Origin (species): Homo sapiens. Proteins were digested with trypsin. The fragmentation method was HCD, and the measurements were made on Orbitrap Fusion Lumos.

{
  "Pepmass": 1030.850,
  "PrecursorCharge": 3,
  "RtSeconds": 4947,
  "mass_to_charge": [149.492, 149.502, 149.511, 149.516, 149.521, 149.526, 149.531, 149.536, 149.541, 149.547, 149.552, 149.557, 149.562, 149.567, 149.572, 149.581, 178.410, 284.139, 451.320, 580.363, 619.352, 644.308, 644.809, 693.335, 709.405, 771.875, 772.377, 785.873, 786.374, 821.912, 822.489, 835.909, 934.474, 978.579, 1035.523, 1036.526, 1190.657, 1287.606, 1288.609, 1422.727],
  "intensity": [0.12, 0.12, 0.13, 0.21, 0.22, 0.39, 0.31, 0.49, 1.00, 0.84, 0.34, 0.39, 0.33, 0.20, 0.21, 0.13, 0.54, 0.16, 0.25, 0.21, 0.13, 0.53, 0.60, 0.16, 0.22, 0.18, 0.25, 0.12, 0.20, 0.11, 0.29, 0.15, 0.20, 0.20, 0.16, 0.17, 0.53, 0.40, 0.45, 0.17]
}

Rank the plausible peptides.
(tmtpro)-WQWETHDPWVC(cam)APDGVLEEK(tmtpro) (99%)

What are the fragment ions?
451.320,y1
580.363,y2
619.352,b2
644.308,b7++
644.809,b7++ M+1
709.405,y3
785.873,b9++
786.374,b9++ M+1
822.489,y4
934.474,b4
978.579,y6
1035.523,b5
1036.526,b5 M+1
1190.657,y8
1287.606,b7
1288.609,b7 M+1

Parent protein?
N-sulphoglucosamine sulphohydrolase (SGSH, P51688), residues 471 to 490.